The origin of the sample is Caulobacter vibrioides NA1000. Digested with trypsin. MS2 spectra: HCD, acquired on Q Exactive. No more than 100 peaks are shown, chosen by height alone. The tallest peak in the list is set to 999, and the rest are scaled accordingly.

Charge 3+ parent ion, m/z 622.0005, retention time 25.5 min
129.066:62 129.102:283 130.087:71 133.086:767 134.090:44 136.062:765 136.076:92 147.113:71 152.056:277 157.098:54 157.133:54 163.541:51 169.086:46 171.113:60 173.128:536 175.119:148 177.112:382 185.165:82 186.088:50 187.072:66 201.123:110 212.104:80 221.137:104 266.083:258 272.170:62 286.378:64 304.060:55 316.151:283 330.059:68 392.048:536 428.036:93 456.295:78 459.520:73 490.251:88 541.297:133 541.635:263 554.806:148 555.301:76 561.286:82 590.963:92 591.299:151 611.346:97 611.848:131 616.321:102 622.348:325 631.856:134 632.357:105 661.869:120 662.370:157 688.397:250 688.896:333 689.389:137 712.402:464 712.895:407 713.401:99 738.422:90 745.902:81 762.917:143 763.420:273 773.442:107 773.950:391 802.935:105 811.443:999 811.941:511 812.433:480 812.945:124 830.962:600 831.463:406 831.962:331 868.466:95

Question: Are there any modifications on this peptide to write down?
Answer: No, none to report.

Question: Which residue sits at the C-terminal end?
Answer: The residue is arginine (R).

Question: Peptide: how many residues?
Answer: 17 residues long.

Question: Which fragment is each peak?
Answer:
811.443,y(14)^2
811.941,y(14)^2 M+1
712.402,y(12)^2
662.370,y(11)^2 M+1
175.119,y(1)
554.806,y(9)^2
762.917,y(13)^2
541.297,y(14)^3
611.848,y(10)^2 M+1
661.869,y(11)^2
802.935,y(14)-17^2
616.321,precursor-17^3
611.346,y(10)^2
868.466,y(15)^2
129.066,b(2)

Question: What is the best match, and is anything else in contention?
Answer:
1. GANPTTTLLEHLRGPMR	very high